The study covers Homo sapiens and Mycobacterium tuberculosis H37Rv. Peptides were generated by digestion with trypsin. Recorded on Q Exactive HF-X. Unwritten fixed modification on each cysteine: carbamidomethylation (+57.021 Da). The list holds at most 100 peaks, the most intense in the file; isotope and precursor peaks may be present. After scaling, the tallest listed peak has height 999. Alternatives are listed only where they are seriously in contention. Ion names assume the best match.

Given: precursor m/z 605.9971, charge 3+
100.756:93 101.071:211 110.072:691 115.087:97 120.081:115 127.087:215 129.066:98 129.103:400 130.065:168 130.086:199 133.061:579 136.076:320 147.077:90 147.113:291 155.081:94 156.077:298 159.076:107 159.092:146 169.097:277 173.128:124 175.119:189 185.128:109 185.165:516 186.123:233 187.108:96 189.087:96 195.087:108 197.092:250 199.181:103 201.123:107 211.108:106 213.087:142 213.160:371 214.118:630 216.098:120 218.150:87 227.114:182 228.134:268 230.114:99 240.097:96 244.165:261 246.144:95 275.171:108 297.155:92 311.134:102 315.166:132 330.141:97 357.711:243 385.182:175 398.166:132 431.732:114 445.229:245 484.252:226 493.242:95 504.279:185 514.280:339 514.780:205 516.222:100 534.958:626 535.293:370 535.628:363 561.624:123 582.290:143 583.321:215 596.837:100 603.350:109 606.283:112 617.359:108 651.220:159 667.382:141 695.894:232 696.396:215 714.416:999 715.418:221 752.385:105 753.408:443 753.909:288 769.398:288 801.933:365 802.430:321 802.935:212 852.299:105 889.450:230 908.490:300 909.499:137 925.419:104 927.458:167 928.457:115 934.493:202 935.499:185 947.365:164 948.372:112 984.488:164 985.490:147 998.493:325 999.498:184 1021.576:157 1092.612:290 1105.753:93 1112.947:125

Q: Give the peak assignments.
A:
  147.113 y(1)
  218.150 y(2)
  275.171 y(3)
  504.279 y(6)
  617.359 y(7)
  714.416 y(8)
  357.711 y(8)^2+
  1021.576 y(11)
  1092.612 y(12)
  603.350 y(13)^2+
  667.382 y(15)^2+
  695.894 y(16)^2+
  753.408 y(17)^2+
  801.933 y(18)^2+
  534.958 y(18)^3+
  214.118 b(2)
  908.490 b(10)
  129.103 y(1)-18
  130.086 y(1)-17
  201.123 y(2)-17
  197.092 b(2)-17
  186.123 a(2)
  230.114 GAT internal
  398.166 PN(deam)GGA internal
  110.072 Imm-H
  535.293 y(18)^3+ M+1
  535.628 y(18)^3+ M+2
  696.396 y(16)^2+ M+1
  715.418 y(8) M+1
  753.909 y(17)^2+ M+1
  802.430 y(18)^2+ M+1
  802.935 y(18)^2+ M+2
  909.499 b(10) M+1

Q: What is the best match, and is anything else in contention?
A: VNPN(deam)GGAIALGHPLGATGAK, high, 99%